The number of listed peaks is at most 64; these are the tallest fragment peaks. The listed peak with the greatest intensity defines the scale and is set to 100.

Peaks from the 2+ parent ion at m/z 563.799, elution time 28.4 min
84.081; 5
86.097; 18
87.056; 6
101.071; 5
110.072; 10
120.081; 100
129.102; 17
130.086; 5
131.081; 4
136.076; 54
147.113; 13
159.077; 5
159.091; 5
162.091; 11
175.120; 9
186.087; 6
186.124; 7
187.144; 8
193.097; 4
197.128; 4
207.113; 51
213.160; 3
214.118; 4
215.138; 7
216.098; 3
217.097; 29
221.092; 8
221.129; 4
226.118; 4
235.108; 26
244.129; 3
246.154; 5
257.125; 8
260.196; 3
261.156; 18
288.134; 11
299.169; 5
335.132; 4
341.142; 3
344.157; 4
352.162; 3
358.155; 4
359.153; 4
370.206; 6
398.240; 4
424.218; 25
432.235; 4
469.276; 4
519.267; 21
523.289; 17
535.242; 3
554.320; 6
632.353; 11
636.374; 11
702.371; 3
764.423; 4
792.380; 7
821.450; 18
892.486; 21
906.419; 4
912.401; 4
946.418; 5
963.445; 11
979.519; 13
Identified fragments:
  120.081 imm F
  136.076 imm Y
  207.113 a2
  217.097 b2-H2O
  235.108 b2
  424.218 y3
  892.486 y8
  821.450 y7
  86.097 imm L/I
  261.156 y2
  523.289 y4
  129.102 y1-H2O
  147.113 y1
  979.519 y9
  288.134 b3-H2O
  636.374 y5
  257.125 int AGQ
  370.206 int AGQI
  186.087 int GQ
  87.056 imm N
  130.086 y1-NH3
  84.081 imm K-NH3
  299.169 int GQI
  101.071 imm Q
  159.077 int SA
  344.157 int SAGQ
  764.423 y6
  131.081 int SA-CO
  398.240 int GQIV
  244.129 y2-NH3
  216.098 int SAG
  213.160 int IV
Best hit: FSAGQIVYNK
Match confidence: 99%
Other possibilities: none
Molecular formula: C52H79N13O15
Matched intensity: 73%
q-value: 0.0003
Source protein: ATP synthase subunit gamma (PSYICH_LOCUS10822, A0A9P0D5V1)
Precursor neutral mass: 1125.583 Da

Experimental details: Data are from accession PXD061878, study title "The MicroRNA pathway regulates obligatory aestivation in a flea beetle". Species sampled: Psylliodes chrysocephalus. Digestion enzyme: trypsin. Fragmentation: HCD; instrument: Q Exactive.